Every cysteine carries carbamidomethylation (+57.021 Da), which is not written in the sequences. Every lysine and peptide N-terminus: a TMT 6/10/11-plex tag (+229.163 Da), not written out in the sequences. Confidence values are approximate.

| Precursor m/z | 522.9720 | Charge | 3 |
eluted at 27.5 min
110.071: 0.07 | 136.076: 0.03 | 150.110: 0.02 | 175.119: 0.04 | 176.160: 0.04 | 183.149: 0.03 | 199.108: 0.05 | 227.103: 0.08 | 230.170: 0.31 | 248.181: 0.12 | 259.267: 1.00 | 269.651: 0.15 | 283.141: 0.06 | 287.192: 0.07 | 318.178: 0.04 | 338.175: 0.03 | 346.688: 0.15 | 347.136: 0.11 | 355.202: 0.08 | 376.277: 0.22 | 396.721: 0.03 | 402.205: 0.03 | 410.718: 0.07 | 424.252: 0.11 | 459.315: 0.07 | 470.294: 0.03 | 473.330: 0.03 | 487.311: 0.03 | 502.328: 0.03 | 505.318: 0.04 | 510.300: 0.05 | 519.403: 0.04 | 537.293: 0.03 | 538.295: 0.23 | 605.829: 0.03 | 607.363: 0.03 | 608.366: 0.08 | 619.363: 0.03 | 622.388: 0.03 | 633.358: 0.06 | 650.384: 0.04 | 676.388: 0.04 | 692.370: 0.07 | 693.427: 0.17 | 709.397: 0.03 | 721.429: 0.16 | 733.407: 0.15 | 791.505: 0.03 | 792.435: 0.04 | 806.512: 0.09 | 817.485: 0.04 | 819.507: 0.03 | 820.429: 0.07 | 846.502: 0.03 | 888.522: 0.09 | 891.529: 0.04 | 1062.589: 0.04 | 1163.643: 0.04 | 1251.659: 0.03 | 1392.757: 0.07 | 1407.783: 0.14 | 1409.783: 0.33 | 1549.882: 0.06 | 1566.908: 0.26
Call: RTYAIGGNEK [0.99]
Modifications: only the fixed ones
Molecular formula: C63[13C]8H117N17[15N]2O20
Theoretical neutral mass: 1565.8931 Da
Share of listed intensity explained: 30%
Bond coverage: 8 of 9
Protein's organism: Bacillus subtilis
Neutral mass: 1565.894 Da
Peak assignments: imm. Y = 136.08 | cleaved tag = 230.17 | y1 = 376.28 | b2-17 = 470.29 | b2 = 487.31 | y2 = 505.32 | y3 = 619.36 | a3 = 622.39 | b3-17 = 633.36 | b3 = 650.38 | y4 = 676.39 | a4 = 693.43 | b4 = 721.43 | y5 = 733.41 | b5-17 = 817.49 | y6 = 846.50 | b6 = 891.53 | b8 = 1062.59 | y9-18 = 1163.64 | prec = 1566.91

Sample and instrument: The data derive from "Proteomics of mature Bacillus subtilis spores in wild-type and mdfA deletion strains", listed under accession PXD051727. The analysed material came from Bacillus subtilis PY79. Experimental condition: strain: PY79; material: mature spores; extract: high pH reversed-phase peptide fraction; fraction: 4. The peptides result from digestion with trypsin. Run on Orbitrap Fusion.